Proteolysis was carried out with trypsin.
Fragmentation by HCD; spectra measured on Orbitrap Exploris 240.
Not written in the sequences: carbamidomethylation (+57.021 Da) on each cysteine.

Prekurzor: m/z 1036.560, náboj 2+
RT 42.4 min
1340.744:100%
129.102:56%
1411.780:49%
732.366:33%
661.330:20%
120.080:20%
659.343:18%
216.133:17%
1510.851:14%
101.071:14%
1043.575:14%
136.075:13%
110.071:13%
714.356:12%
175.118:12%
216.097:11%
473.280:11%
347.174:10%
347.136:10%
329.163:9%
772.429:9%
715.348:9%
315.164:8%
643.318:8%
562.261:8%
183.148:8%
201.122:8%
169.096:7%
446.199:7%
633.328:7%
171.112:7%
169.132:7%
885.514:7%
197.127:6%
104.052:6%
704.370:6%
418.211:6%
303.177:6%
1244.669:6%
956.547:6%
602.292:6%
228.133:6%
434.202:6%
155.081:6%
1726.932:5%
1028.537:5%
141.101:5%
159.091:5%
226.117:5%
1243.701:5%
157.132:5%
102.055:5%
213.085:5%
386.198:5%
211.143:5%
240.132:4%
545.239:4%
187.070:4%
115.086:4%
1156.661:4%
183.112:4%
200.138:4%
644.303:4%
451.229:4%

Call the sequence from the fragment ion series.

Since the precursor at m/z 1036.560 has charge 2+, its neutral mass is 2071.105 Da.

y series, reading in from the C-terminus, initial value water plus a proton (19.018):
y1 175.118: +156.100 = R
y ion 303.177: +128.059 = a gap that could be Q, or A + G
y ion 473.280: +170.103 = a gap that could be A + V, or G + L/I
y ion 659.343: +186.063 = a gap that could be W, or A + D, or E + G
y ion 772.429: +113.086 = L/I
y ion 885.514: +113.085 = L/I
y ion 956.547: +71.033 = A
y ion 1043.575: +87.028 = S
y ion 1156.661: +113.086 = L/I
y ion 1243.701: +87.040 = S
y ion 1340.744: +97.043 = P
y ion 1411.780: +71.036 = A
y ion 1510.851: +99.071 = V
Mass difference, last y ion to MH+: 561.26 = an unread stretch

b ladder from the N-terminus, baseline proton = 1.007:
b2 216.133: +215.126 = a gap that could be K + S
b3 347.174: +131.041 = M
b4 434.202: +87.028 = S
b5 562.261: +128.059 = Q
b6 661.330: +99.069 = V
b7 732.366: +71.036 = A

Sequence with mass gaps: (215.126 Da)MSQVAPSLSALL(186.063 Da)(170.103 Da)(128.059 Da)R. L stands for leucine or isoleucine, which have the same mass.

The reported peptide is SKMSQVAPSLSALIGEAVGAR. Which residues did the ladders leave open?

215.126 = SK (calculated 215.127)
186.063 = GE (calculated 186.064)
170.103 = AV (calculated 170.106)
128.059 = GA (calculated 128.059)
Peptide mass: 2071.110 Da (calculated).

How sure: very strong, 99%
Matched peaks: [(101.071, "imm Q"), (102.055, "imm E"), (104.052, "imm M"), (141.101, "int. AP-CO"), (169.096, "int. AP"), (171.112, "int. VA"), (175.118, "y1"), (183.112, "int. SL-H2O"), (187.070, "int. GE"), (200.138, "int. QV-CO"), (201.122, "int. SL"), (216.097, "int. SQ"), (216.133, "b2"), (228.133, "int. QV"), (303.177, "y3"), (315.164, "int. SQV"), (329.163, "b3-H2O"), (347.136, "int. MSQ"), (347.174, "b3"), (386.198, "int. SQVA"), (434.202, "b4"), (473.280, "y5"), (545.239, "b5-NH3"), (562.261, "b5"), (643.318, "b6-H2O"), (644.303, "b6-NH3"), (659.343, "y7"), (661.330, "b6"), (704.370, "a7"), (714.356, "b7-H2O"), (732.366, "b7"), (772.429, "y8"), (885.514, "y9"), (956.547, "y10"), (1043.575, "y11"), (1156.661, "y12"), (1243.701, "y13"), (1340.744, "y14"), (1411.780, "y15"), (1510.851, "y16")]